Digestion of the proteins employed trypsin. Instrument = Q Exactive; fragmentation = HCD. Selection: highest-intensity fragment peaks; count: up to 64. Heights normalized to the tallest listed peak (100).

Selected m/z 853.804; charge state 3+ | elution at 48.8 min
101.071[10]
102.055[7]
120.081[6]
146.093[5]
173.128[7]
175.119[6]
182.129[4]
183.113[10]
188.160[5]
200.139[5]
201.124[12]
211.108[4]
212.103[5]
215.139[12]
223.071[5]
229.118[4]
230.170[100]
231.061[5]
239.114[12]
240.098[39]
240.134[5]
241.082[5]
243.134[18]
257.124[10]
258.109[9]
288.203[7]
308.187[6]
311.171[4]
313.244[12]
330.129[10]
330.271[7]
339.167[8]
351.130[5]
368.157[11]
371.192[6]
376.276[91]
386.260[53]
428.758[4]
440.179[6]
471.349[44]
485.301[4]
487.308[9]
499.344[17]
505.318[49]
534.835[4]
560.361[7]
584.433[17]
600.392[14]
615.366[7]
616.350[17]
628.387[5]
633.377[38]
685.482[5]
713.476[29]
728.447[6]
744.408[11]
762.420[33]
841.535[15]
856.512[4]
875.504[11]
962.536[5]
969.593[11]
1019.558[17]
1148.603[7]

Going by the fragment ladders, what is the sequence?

Neutral precursor mass: 2558.390 Da, from m/z 853.804 at charge 3+.

y series | from C-terminus | start H2O + H+ (19.018):
y1 376.276: +357.258 = K(+229.16)
y2 505.318: +129.042 = E
y3 633.377: +128.059 = Q
y4 762.420: +129.043 = E
y5 875.504: +113.084 = L/I
y6 962.536: +87.032 = S
y7 1019.558: +57.022 = G
y8 1148.603: +129.045 = E
Step from the final y ion to the whole peptide (MH+): 1410.79 = an unassigned stretch

Starting from a proton (1.007), the b series reads from the N-terminus:
b2 471.349: +470.342 = a gap that may be K(+229.16) + L/I (this step gives no order)
b3 584.433: +113.084 = L/I
b4 713.476: +129.043 = E
b5 841.535: +128.059 = Q
b6 969.593: +128.058 = Q

Between the cleavages of b 969.593 and y 1148.603, by the precursor mass: 442.21 = an unassigned stretch

Putting the steps together: <gap 470.342>LEQQ<gap 442.21>EGSLEQEK[+229.1629]. This is not a full sequence. I and L are not distinguished.

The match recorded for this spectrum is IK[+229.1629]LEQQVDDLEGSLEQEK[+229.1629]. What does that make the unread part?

IK[+229.1629] weighs 470.342, for the gap of 470.342.
VDDL weighs 442.206, for the gap of 442.21.
Whole peptide: calculated 2558.385 Da, measured 2558.390.

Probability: 99%
Explained peaks:
m/z 101.071: Imm-Q
m/z 102.055: Imm-E
m/z 173.128: internal-SL-CO
m/z 183.113: internal-SL-H2O
m/z 201.124: internal-SL
m/z 215.139: internal-LE-CO
m/z 229.118: internal-DL
m/z 230.170: intact tag
m/z 231.061: internal-DD
m/z 240.098: internal-EQ-H2O
m/z 243.134: internal-LE
m/z 257.124: internal-QQ
m/z 258.109: internal-EQ
m/z 308.187: y3-H2O(2+)
m/z 330.129: internal-VDD
m/z 371.192: internal-LEQ
m/z 376.276: y1
m/z 471.349: b2
m/z 485.301: b6(2+)
m/z 487.308: y2-H2O
m/z 505.318: y2
m/z 534.835: b7(2+)
m/z 584.433: b3
m/z 600.392: internal-K[+229.1629]LE
m/z 615.366: y3-H2O
m/z 616.350: y3-NH3
m/z 633.377: y3
m/z 685.482: a4
m/z 713.476: b4
m/z 728.447: internal-K[+229.1629]LEQ
m/z 744.408: y4-H2O
m/z 762.420: y4
m/z 841.535: b5
m/z 875.504: y5
m/z 962.536: y6
m/z 969.593: b6
m/z 1019.558: y7
m/z 1148.603: y8